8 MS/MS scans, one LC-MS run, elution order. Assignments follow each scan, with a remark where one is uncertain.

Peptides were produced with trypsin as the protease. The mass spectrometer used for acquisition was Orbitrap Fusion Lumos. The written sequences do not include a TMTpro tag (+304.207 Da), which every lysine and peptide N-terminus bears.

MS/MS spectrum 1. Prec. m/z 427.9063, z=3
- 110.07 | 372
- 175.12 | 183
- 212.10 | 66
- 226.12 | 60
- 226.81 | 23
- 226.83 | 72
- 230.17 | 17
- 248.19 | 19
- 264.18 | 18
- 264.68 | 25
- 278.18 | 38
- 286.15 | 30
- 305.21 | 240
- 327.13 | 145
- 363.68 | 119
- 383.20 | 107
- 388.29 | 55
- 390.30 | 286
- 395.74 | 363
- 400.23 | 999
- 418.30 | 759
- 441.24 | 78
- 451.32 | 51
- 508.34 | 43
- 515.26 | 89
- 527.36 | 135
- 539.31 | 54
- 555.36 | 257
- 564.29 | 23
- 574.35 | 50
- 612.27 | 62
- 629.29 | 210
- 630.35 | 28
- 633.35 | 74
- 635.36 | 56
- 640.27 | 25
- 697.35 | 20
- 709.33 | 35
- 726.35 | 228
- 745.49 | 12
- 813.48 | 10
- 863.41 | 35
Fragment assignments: y1 +R at 175.12; y3 +PQ at 400.23; y4 +D at 515.26; y5 +N at 629.29; y6 +P at 726.35; y6++ at 363.68; y7 +H at 863.41; b1 +I at 418.30; b2 +H at 555.36; b2++ at 278.18; b5++ +PND at 441.24; y2-NH3 at 286.15; y3-NH3 at 383.20; y5-NH3 at 612.27; y6-NH3 at 709.33; a1 at 390.30; a2 at 527.36; internal-PN at 212.10; internal-PQ at 226.12; internal-PND at 327.13; Imm-H at 110.07; cleaved tag at 305.21
Interpretation: IHPNDPQR via the M+1 peak (confidence 99%)
Calculated mass: 1279.6958 Da

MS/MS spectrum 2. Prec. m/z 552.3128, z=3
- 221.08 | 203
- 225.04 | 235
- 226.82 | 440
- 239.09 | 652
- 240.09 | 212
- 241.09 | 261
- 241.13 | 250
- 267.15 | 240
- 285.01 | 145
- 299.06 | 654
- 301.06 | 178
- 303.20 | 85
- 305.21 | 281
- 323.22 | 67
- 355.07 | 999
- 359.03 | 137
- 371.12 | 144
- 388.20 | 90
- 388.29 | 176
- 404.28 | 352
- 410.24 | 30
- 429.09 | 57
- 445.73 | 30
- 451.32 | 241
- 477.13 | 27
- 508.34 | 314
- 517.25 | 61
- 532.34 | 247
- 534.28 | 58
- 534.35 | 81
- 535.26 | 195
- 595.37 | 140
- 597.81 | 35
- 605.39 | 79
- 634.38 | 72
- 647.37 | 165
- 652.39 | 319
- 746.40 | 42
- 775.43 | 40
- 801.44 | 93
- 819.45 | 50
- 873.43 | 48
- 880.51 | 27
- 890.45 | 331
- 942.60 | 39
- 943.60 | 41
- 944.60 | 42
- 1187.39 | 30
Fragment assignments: y1 +K at 451.32; y2 +G at 508.34; y3 +S at 595.37; y4 +G at 652.39; y6 +DL at 880.51; b1 +V at 404.28; b2 +Q at 532.34; b3 +N(deam) at 647.37; b4 +Q at 775.43; b5 +D at 890.45; y4-H2O at 634.38; b5-NH3 at 873.43; cleaved tag at 305.21
Interpretation: VQN(deam)QDLGSGK (confidence 95%)
Calculated mass: 1653.9183 Da | Error: -1.0 ppm

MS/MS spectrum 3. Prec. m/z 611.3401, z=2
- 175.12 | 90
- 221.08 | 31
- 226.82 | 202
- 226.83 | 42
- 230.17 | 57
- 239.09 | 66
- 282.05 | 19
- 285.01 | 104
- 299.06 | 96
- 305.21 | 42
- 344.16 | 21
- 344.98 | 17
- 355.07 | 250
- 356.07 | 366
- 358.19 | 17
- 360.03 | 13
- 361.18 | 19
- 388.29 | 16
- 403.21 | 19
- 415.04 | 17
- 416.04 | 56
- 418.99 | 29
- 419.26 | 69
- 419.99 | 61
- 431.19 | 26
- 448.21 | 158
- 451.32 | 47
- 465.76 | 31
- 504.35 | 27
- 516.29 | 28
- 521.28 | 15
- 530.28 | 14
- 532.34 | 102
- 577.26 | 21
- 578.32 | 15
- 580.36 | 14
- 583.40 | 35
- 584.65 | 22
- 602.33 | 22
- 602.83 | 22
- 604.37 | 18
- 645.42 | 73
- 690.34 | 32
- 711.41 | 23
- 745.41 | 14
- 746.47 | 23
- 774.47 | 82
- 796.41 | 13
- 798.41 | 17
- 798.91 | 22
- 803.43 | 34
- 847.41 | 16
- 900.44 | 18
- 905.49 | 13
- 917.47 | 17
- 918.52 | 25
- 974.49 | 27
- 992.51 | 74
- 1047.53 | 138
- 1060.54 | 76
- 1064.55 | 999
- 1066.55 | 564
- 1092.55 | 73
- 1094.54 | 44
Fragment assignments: y1 +R at 175.12; y3 +GE at 361.18; y4 +S at 448.21; y5 +Q(deam) at 577.26; y6 +L at 690.34; y7 +I at 803.43; b1 +N at 419.26; b2 +I at 532.34; b3 +L at 645.42; b4 +Q(deam) at 774.47; b6 +SG at 918.52; y3-NH3 at 344.16; y4-NH3 at 431.19; a2 at 504.35; a4 at 746.47; p-H2O++ at 602.33; p-NH3++ at 602.83; cleaved tag at 305.21
Interpretation: NILQ(deam)SGER (confidence 99%)
Calculated mass: 1220.6686 Da | Error: -2.4 ppm

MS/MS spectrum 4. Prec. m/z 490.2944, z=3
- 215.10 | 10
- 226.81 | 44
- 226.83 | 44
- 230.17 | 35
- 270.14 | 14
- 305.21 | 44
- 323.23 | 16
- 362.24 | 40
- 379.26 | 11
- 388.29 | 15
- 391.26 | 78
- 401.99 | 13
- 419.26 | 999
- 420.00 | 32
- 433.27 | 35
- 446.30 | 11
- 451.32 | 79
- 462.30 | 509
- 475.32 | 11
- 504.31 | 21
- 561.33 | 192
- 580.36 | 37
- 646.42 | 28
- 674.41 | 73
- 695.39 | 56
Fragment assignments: y1 +K at 451.32; y2 +E at 580.36; y3 +D at 695.39; b1 +G at 362.24; b2 +A at 433.27; b3 +A at 504.31; b4 +G at 561.33; b5 +I at 674.41; a5 at 646.42; cleaved tag at 305.21
Interpretation: GAAGIVDEK via the M+1 peak (confidence 99%)
Calculated mass: 1466.8590 Da | Protein: Polysialic acid capsule expression protein (kpsF, Q6MPN9)

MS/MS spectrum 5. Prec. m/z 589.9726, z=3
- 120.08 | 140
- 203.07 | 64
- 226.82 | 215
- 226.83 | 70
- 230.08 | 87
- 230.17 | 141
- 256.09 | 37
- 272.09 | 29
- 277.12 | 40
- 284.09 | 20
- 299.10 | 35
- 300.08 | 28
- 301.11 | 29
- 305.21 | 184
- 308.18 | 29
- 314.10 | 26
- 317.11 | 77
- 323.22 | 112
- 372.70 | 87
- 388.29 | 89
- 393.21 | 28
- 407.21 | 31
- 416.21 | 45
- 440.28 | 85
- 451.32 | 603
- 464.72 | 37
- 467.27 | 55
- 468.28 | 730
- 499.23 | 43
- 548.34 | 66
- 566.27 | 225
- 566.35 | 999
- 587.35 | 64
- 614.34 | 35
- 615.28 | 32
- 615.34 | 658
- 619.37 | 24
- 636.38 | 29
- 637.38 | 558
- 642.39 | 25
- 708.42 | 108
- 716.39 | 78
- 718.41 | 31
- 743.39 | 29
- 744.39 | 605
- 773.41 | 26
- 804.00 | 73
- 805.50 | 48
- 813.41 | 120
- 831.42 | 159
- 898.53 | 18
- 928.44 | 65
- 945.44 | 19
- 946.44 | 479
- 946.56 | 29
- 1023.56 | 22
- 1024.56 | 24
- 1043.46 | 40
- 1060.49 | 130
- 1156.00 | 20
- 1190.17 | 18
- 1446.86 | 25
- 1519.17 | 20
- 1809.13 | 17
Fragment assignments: y1 +K at 451.32; y2 +D at 566.35; y3 +A at 637.38; y4 +A at 708.42; b1 +Y at 468.28; b2 +F at 615.34; b3 +Q(deam) at 744.39; b4 +S at 831.42; b5 +D at 946.44; b6 +N at 1060.49; y2-H2O at 548.34; y3-H2O at 619.37; b4-H2O at 813.41; b5-H2O at 928.44; b6-NH3 at 1043.46; a1 at 440.28; a2 at 587.35; a3 at 716.39; internal-SD at 203.07; internal-DN at 230.08; internal-FQ(deam) at 277.12; internal-SDN-H2O at 299.10; internal-DNA at 301.11; internal-SDN at 317.11; Imm-F at 120.08; cleaved tag at 305.21
Interpretation: YFQ(deam)SDNAADK (confidence 99%)
Calculated mass: 1766.8972 Da | Error: -0.7 ppm

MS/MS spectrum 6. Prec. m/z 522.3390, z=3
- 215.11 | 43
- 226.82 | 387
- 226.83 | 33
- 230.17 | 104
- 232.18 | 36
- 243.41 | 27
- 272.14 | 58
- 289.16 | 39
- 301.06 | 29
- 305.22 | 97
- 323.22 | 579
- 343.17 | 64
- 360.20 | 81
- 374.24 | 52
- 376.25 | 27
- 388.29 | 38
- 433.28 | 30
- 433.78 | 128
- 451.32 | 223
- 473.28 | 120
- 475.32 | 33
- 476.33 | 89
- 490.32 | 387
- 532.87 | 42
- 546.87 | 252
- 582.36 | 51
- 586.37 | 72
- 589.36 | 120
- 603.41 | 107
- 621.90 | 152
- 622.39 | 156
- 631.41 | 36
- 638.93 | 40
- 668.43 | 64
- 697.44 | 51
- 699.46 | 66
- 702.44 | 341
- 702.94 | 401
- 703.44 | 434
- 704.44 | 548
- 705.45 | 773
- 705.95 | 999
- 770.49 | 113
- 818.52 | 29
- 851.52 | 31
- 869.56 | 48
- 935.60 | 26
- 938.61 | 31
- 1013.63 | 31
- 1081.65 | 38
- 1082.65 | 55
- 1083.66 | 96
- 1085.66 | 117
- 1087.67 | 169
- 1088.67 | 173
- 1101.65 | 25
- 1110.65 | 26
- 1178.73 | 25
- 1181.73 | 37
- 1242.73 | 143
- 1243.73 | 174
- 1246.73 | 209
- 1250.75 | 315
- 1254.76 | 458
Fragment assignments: y2 +NR at 289.16; y3 +A at 360.20; y4 +L at 473.28; y5 +I at 586.37; b3++ +LKQ(deam) at 490.32; b4++ +I at 546.87; b5++ +L at 603.41; b6++ +A at 638.93; y2-NH3 at 272.14; y3-NH3 at 343.17; cleaved tag at 305.22
Interpretation: LKQ(deam)ILANR (confidence 55%)

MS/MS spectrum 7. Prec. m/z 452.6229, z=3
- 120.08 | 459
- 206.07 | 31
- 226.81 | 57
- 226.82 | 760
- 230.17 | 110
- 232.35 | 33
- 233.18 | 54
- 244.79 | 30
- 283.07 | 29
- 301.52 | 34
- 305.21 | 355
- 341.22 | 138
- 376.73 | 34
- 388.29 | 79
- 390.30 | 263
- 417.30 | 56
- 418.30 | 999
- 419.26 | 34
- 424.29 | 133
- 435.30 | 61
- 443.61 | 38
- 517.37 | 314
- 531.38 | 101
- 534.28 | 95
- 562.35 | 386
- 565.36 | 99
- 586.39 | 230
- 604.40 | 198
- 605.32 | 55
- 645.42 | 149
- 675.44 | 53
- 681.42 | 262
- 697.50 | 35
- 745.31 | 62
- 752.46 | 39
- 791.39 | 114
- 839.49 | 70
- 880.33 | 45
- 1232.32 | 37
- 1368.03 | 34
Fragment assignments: y3 +FT(-h2o)K at 681.42; y3++ at 341.22; y4 +A at 752.46; y4++ at 376.73; y5 +S at 839.49; b1 +I at 418.30; b2 +V at 517.37; b3 +S at 604.40; b4 +A at 675.44; b3-H2O at 586.39; a1 at 390.30; Imm-F at 120.08; cleaved tag at 305.21
Interpretation: IVSAFT(-h2o)K (confidence 90%)
Calculated mass: 1354.8470 Da | Error: -0.1 ppm | Protein: Uncharacterized protein (Bd1904, Q6MLV0)

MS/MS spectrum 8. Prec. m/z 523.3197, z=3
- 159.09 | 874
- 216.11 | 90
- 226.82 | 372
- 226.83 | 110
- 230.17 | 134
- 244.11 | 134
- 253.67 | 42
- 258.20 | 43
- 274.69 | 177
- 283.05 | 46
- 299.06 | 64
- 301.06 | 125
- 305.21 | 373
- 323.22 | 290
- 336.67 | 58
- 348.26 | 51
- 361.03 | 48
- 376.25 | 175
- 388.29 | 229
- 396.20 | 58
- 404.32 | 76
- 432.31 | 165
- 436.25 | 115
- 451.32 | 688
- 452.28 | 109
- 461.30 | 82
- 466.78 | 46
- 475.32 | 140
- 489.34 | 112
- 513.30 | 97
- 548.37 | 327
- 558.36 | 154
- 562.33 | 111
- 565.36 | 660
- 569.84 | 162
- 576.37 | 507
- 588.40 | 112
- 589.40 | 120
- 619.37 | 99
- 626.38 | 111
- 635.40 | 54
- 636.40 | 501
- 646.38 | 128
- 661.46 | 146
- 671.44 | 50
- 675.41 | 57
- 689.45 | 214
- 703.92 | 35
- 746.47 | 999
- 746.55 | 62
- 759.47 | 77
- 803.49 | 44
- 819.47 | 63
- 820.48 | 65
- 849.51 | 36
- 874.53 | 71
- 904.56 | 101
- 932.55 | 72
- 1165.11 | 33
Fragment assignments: y1 +K at 451.32; y2 +P at 548.37; y2++ at 274.69; y3 +S at 635.40; b1 +A at 376.25; b2 +W at 562.33; b3 +L at 675.41; b5 +SG at 819.47; b6 +L at 932.55; y6-H2O at 874.53; a1 at 348.26; a6 at 904.56; Imm-W at 159.09; cleaved tag at 305.21; y3 iso1 at 636.40; b5 iso1 at 820.48
Interpretation: AWLSGLSPK via the M+1 peak (confidence 99%)
Calculated mass: 1565.9427 Da